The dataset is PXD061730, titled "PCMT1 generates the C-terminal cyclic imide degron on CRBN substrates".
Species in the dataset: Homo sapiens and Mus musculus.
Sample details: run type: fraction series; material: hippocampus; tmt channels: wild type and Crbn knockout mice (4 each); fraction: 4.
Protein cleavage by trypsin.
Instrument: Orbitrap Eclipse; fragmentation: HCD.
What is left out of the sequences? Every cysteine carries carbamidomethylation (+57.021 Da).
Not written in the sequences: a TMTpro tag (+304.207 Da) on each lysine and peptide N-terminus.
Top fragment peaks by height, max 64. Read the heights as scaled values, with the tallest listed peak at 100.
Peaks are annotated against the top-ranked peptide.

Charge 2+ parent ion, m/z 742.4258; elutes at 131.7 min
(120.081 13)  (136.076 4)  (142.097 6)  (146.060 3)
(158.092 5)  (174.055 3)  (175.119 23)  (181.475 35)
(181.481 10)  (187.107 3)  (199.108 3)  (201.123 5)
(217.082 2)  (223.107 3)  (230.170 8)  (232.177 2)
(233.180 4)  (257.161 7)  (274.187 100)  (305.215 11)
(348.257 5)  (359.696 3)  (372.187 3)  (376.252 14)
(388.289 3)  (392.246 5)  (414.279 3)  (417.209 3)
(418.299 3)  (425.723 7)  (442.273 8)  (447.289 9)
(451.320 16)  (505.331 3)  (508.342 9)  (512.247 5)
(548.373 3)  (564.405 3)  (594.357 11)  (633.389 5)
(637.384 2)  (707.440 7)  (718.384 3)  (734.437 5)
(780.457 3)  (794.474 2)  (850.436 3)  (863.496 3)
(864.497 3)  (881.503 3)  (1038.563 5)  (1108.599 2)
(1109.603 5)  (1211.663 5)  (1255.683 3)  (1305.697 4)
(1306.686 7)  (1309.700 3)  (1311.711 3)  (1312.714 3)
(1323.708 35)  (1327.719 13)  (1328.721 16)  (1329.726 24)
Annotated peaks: 175.119 y_1; 274.187 y_2; 1108.599 y_10; 376.252 b_1; 447.289 b_2; 594.357 b_3; 707.440 b_4; 794.474 b_5; 881.503 b_6; 158.092 y_1-NH3; 257.161 y_2-NH3; 372.187 y_3-NH3; 863.496 b_6-H2O; 348.257 a_1; 120.081 immonium F; 305.215 cleaved tag
Best candidate: AAFLSSLTDVR - very strong, 99%
Chemical formula: C60[13C]7H111N15[15N]2O20
Calculated monoisotopic mass: 1482.8367 Da
Matched intensity: 41%
Bonds covered: 8 of 10
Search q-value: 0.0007
Protein: Vacuolar protein sorting-associated protein 51 homolog (Vps51, Q3UVL4)
Position in protein: 416-426
Taxon: Mus musculus